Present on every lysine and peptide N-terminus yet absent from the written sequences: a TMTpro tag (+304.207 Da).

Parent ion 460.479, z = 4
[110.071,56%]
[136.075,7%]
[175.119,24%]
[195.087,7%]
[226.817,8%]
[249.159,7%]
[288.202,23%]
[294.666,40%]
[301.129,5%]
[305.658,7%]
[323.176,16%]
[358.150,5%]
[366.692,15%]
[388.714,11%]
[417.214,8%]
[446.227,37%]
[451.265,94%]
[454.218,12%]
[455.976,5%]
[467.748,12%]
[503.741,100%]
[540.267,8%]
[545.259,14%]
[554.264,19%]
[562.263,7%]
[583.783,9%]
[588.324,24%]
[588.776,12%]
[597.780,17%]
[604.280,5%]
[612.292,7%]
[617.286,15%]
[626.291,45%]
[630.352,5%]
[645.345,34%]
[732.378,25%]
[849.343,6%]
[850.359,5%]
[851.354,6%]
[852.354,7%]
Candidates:
1. RGEEDDTSGHYLR, probability 99%
Mods: only the fixed ones | Calculated monoisotopic mass: 1837.8879 Da | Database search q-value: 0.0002 | Neutral mass: 1837.887 Da
Matched peaks:
imm H	110.071
imm Y	136.075
y1	175.119
int(GH)	195.087
y2	288.202
y4^2+	294.666
int(HY)	301.129
y5^2+	323.176
int(GHY)	358.150
y6^2+	366.692
b4^2+	388.714
y7^2+	417.214
b5^2+	446.227
y3	451.265
prec-H2O^4+	455.976
b6^2+	503.741
b7-H2O^2+	545.259
b7^2+	554.264
y4	588.324
b8-H2O^2+	588.776
b8^2+	597.780
b9-H2O^2+	617.286
b9^2+	626.291
b3-NH3	630.352
y5	645.345
y6	732.378

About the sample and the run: Digestion protease: trypsin. Run on Orbitrap Fusion Lumos.